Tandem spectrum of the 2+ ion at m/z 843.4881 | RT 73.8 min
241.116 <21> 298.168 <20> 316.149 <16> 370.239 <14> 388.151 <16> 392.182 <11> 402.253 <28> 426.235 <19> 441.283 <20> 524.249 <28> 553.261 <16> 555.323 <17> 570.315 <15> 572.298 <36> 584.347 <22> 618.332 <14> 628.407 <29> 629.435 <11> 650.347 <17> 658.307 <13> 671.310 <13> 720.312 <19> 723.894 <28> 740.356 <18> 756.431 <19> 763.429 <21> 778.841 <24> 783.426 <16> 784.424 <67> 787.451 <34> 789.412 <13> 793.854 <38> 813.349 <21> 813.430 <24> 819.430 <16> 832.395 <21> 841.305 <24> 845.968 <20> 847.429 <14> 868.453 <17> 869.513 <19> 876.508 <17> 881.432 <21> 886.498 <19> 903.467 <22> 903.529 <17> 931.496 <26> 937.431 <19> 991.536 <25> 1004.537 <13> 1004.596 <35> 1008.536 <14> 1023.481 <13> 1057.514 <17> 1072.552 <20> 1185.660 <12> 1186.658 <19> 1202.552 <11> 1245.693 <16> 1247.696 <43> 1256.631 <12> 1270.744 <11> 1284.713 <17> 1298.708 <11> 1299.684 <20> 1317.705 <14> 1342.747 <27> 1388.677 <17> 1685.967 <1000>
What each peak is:
  402.25 y4
  628.41 y6
  903.53 y8
  1245.69 y12
  370.24 b3
  441.28 b4
  555.32 b6
  783.43 b8
  1284.71 b12
  756.43 b15 2+
  886.50 y8-NH3
  1298.71 y13-H2O
  1299.68 y13-NH3
  650.35 y13-NH3 2+
  1685.97 precursor
Best match: IKQAGGLDFQLLGIGR (very likely, 90%)
Modified residues: none
Calculated monoisotopic mass: 1684.9624 Da
Error: -0.5 ppm
Cleavages seen: 7 of 15
Observed mass: 1684.962 Da
Order not fixed by the main ion series: I1-Q3, L7-D8, F9-Q10, G13-G15

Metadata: Species: Flavobacterium johnsoniae. Proteins were proteolysed with trypsin. The data come from timsTOF Pro.